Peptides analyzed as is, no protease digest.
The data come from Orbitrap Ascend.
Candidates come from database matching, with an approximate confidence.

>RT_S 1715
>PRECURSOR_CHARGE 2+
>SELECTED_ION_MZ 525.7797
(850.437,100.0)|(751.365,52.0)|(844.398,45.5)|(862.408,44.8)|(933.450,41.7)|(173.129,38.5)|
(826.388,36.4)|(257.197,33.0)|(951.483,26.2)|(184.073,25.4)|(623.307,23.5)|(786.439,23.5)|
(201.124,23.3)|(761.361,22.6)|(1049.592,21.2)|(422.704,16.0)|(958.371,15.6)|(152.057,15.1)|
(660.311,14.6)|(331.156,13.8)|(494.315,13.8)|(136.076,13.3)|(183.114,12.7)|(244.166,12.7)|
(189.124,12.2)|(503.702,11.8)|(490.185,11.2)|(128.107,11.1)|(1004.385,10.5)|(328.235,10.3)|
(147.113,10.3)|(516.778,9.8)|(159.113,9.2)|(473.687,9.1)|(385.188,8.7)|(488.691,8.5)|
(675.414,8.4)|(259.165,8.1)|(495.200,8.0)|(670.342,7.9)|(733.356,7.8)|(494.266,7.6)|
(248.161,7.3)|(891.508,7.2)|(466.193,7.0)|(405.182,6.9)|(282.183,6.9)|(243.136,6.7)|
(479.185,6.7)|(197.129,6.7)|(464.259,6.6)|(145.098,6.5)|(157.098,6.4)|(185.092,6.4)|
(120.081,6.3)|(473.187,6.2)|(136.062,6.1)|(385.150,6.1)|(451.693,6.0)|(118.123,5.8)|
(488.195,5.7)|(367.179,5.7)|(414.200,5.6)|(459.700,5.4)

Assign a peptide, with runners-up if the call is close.
VTVQEM(ox)VTK
Chance of being right: 99%
Close rivals: none close

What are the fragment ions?
147.113 y1
173.129 a2
183.114 b2-H2O
201.124 b2
248.161 y2
282.183 b3-H2O
367.179 y6-H2O++
494.266 y4
516.778 precursor-H2O++
623.307 y5
733.356 y6-H2O
751.365 y6
786.439 y7-CH4SO
850.437 y7
951.483 y8